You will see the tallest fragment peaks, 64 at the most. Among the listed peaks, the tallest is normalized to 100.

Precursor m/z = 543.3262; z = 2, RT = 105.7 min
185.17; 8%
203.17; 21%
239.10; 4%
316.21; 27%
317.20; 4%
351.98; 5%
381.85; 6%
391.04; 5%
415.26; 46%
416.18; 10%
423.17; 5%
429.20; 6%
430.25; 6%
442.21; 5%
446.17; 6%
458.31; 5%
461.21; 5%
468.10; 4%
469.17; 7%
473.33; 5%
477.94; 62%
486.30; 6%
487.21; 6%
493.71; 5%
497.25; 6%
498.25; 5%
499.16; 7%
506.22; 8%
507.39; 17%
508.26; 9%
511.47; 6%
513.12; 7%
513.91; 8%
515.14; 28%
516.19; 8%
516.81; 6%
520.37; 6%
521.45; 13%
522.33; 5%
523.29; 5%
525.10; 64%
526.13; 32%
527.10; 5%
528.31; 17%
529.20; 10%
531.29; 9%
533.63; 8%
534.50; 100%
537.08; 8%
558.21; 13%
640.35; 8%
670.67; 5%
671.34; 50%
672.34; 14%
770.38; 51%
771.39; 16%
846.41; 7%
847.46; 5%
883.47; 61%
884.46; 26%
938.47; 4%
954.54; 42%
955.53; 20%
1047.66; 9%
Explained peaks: y2 at 203.17; y3 at 316.21; y4 at 415.26; y4 iso1 at 416.18; b4 at 429.20; y5 at 528.31; precursor-H2O++ at 534.50; b5 at 558.21; b6 at 671.34; b6 iso1 at 672.34; b7 at 770.38; b7 iso1 at 771.39; b8 at 883.47; b8 iso1 at 884.46; b9 at 954.54; b9 iso1 at 955.53
First choice: LVTDELVIAL [near certain]
Chemical formula: C50H88N10O16; Intensity explained: 52%; Bond coverage: 6 of 9; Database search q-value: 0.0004; From protein: Adenylate kinase (adk, P69442); Species: Escherichia coli; Neutral mass: 1084.638 Da; Order not fixed by the main ion series: L1-D4

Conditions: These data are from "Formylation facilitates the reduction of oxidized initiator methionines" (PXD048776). The sample derives from Escherichia coli. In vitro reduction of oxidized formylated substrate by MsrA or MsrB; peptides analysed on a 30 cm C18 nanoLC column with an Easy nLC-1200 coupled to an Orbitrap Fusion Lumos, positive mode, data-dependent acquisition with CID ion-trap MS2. Digestion was done with trypsin. The method of fragmentation was CID. Low-resolution MS/MS; allow 0.5 m/z on fragment masses.